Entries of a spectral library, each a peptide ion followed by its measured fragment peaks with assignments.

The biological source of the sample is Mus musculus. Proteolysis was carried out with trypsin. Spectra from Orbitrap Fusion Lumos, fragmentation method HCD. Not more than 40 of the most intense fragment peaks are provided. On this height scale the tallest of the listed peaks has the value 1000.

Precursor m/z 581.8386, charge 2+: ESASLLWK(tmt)
120.081|50; 145.097|182; 157.134|70; 173.092|162; 173.129|51; 178.199|89; 178.206|71; 185.128|88;
187.144|51; 189.087|76 a2; 199.072|80 b2-H2O; 199.181|54; 201.124|55; 203.066|75; 215.139|51; 217.082|163 b2;
230.170|348 intact tag; 270.145|65; 284.161|81; 288.119|139 b3; 298.140|87; 312.156|458; 330.166|271; 357.141|106 b4-H2O;
375.151|67 b4; 376.276|928 y1; 383.193|67; 401.204|254; 442.230|51; 470.225|59 b5-H2O; 489.360|102; 536.307|940;
562.356|1000 y2; 649.391|789; 675.440|598 y3; 762.475|409; 788.524|120 y4; 833.512|323; 875.555|80 y5; 990.583|75
ID confidence: 99%

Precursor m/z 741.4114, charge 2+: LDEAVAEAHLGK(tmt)
133.043|56; 143.118|52; 178.202|676; 179.048|110; 201.087|106 internal EA; 201.123|81 a2; 209.103|110 internal AH; 229.118|345 b2;
230.170|293 intact tag; 245.077|141 internal DE; 250.085|66; 300.156|70 internal EAV; 316.114|295 internal DEA; 338.146|53 internal EAH; 342.224|143; 358.161|272 b3;
376.276|196 y1; 415.183|62 internal DEAV; 429.198|246 b4; 433.297|1000 y2; 455.214|56; 473.329|59; 477.782|65 y7^2; 528.267|59 b5;
534.345|90; 545.277|58; 546.381|702 y3; 649.371|57; 668.381|55; 683.440|463 y4; 726.398|62; 754.477|321 y5;
790.396|70; 883.518|190 y6; 904.438|57; 913.482|98; 954.556|427 y7; 984.519|66; 985.523|96; 1053.625|91 y8
ID confidence: 99%

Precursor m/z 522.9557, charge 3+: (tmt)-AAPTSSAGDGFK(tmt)
120.081|174 F immonium; 159.076|44 internal SA; 173.056|49 internal GD; 177.102|54; 178.200|55; 230.170|239 intact tag; 262.674|357; 271.679|88;
285.676|116; 301.208|193 b1; 311.182|172; 320.187|47; 331.140|67; 344.250|97 a2; 345.693|149; 354.698|121;
363.703|46; 372.245|1000 b2; 376.276|943 y1; 433.298|47; 526.319|66; 542.350|81 a4; 552.335|186 b4-H2O; 562.356|47 y3-H2O;
570.345|337 b4; 580.366|722 y3; 629.383|92 a5; 639.367|374 b5-H2O; 657.377|288 b5; 659.408|92; 695.393|235 y4; 708.388|56;
716.414|102 a6; 726.399|469 b6-H2O; 734.404|135 y5-H2O; 744.409|248 b6; 752.414|463 y5; 815.446|51 b7; 823.451|72 y6; 872.467|58 b8
ID confidence: 99%

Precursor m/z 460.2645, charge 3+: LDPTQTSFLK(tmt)
120.081|395 F immonium; 136.076|247; 171.113|54 internal PT-CO; 178.199|33; 181.097|58 internal PT-H2O; 183.113|93; 199.108|71 internal PT; 200.103|80;
201.123|171 a2; 207.113|44; 212.103|41 internal TQ-H2O; 216.134|41; 229.118|202 b2; 230.113|50 internal TQ; 230.170|205 intact tag; 233.165|32;
235.144|39; 251.103|32; 263.139|52; 296.124|32; 299.172|44; 300.156|51; 309.156|97 internal PTQ-H2O; 311.135|57;
317.182|39; 327.166|99 internal PTQ; 329.146|73; 376.276|1000 y1; 410.204|91; 428.214|145 internal PTQT; 463.308|592; 489.360|564 y2;
497.236|40; 527.283|70; 558.381|36; 576.392|323; 636.428|256 y3; 689.475|64; 723.460|114 y4; 824.507|68 y5
ID confidence: 99%

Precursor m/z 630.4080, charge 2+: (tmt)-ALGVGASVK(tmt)
173.149|55; 178.203|211; 186.153|45; 188.159|56; 230.170|1000 intact tag; 273.213|309 a1; 301.207|776 b1; 376.276|572 y1;
386.297|200 a2; 414.292|420 b2; 471.313|578 b3; 475.344|211 y2; 506.272|51; 542.387|249 a4; 558.364|53; 562.376|317 y3;
570.382|343 b4; 621.403|128 parent-H2O^2; 627.403|259 b5; 633.413|178 y4; 670.446|67 a6; 690.435|734 y5; 698.440|285 b6; 757.477|49 a7;
767.462|81 b7-H2O; 785.472|406 b7; 789.503|181 y6; 846.525|703 y7; 856.547|49 a8; 866.530|132 b8-H2O; 884.540|184 b8; 902.550|89;
959.608|504 y8; 1030.646|378; 1083.670|47; 1084.666|72; 1087.672|77; 1101.683|638; 1104.693|701; 1105.690|854
ID confidence: 99%